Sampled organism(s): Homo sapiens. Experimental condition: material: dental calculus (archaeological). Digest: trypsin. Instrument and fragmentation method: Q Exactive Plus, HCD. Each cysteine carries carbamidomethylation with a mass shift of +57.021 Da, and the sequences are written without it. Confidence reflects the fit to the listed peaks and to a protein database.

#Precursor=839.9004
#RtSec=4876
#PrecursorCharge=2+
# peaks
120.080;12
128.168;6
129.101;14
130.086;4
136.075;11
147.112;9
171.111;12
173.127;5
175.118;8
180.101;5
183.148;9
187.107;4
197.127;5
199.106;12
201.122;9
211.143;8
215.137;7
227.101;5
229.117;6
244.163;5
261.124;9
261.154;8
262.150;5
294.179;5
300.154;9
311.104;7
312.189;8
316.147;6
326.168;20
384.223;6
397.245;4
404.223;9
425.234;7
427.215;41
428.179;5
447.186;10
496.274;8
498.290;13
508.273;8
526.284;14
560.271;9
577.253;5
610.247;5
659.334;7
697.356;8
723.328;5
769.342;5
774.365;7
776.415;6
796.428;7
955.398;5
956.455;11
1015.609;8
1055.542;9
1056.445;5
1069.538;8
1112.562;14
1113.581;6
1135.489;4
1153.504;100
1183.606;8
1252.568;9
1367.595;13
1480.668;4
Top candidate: VTDFM[Oxidation]LCVGHLEGGK [confident, 99%]
Formula: C72H115N19O23S2
Theoretical neutral mass: 1677.7855 Da
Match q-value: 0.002
Protein's organism: Homo sapiens
Residues the ladder does not order: V1-T2, F4-M5, G9-E12
Ions assigned: y1-18 129.101, immonium F 120.080, y9 956.455, y1 147.112, b2 201.122, y7 697.356, y3 261.154, y10 1069.538, b6-64 659.334, y8 796.428, b3 316.147, a2 173.127, b6 723.328, b5 610.247, y1-17 130.086, y2-17 187.107